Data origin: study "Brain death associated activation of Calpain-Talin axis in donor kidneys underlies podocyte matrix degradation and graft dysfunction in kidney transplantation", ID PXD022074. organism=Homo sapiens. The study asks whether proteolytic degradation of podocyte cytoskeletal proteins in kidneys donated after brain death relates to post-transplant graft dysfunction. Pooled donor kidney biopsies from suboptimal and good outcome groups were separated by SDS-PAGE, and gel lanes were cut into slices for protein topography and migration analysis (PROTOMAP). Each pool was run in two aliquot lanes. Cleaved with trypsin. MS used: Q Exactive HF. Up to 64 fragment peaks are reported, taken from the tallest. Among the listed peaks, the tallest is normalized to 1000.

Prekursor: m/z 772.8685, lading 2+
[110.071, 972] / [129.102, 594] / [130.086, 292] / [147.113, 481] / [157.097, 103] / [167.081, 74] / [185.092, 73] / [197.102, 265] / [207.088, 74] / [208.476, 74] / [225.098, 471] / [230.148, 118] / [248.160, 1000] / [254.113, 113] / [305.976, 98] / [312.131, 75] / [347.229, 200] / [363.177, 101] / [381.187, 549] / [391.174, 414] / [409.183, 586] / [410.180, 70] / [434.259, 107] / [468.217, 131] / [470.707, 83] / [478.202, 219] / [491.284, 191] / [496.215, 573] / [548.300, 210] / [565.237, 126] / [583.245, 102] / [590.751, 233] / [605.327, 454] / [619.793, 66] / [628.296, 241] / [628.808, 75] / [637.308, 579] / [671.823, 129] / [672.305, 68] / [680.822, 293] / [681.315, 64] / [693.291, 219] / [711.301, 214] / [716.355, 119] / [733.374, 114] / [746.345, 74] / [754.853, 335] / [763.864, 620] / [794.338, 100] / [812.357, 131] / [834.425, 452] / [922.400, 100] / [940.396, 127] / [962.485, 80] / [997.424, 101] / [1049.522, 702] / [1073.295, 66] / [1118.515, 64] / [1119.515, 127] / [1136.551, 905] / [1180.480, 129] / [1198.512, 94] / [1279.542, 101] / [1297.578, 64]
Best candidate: [Delta:H(2)C(2)]-ASSHSSQTQGGGSVTK
Reliability: 90%
Calculated mass: 1543.7227 Da
Intensity explained: 93%
Backbone bonds with an ion: 14 of 15
Organism: Homo sapiens
Stretches of unproven order: A1-S2
Interpreted peaks:
mz,ion
110.071,Imm-H
129.102,y1-H2O+
130.086,y1-NH3+
147.113,y1+
157.097,a2+
167.081,b2-H2O+
185.092,b2+
197.102,SH-CO internal
207.088,SH-H2O internal
225.098,SH internal
230.148,y2-H2O+
248.160,y2+
254.113,b3-H2O+
312.131,SSH internal
347.229,y3+
381.187,a4+
391.174,b4-H2O+
409.183,b4+
434.259,y4+
468.217,a5+
470.707,b9++
478.202,b5-H2O+
491.284,y5+
496.215,b5+
548.300,y6+
565.237,b6-H2O+
583.245,b6+
590.751,b13-H2O++
605.327,y7+
628.296,y13-H2O++
637.308,y13++
671.823,y14-H2O++
672.305,y14-NH3++
680.822,y14++
693.291,b7-H2O+
711.301,b7+
716.355,y8-NH3+
733.374,y8+
763.864,precursor-H2O++
794.338,b8-H2O+
812.357,b8+
834.425,y9+
922.400,b9-H2O+
940.396,b9+
962.485,y10+
997.424,b10+
1049.522,y11+
1119.515,y12-NH3+
1136.551,y12+
1180.480,b13-H2O+
1198.512,b13+
1279.542,b14-H2O+
1297.578,b14+